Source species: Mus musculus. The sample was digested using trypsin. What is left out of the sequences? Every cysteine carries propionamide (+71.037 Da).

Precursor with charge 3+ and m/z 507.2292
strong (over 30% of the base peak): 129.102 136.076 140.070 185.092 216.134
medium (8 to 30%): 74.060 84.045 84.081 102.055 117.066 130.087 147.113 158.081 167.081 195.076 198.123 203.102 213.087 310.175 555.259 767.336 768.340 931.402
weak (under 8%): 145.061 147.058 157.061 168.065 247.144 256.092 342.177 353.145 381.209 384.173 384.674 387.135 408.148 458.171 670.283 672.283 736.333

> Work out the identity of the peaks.
147.113 y1 +K, 74.060 y1++, 310.175 y2 +Y, 381.209 y3 +A, 555.259 y4 +C, 670.283 y5 +N(+0.98), 767.336 y6 +P, 384.173 y6++, 129.102 y1-H2O, 130.087 y1-NH3, 213.087 b2-H2O, 102.055 a1, 203.102 a2, 387.135 internal PN(+0.98)C, 458.171 internal PN(+0.98)CA, 84.045 imm E-H2O, 84.081 imm K-NH3, 136.076 imm Y

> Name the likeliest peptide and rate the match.
ETGSSKYPN(+0.98)CAYK
Confidence in the match: 99%
Next best: none in contention

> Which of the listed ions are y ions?
y1, y2, y3, y4, y5 and y6.

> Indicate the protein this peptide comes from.
Ribonuclease pancreatic (RNASE1, P61823, Bos taurus), residues 112 to 124.

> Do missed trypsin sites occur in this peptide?
No cut occurred after K6, so the count is 1.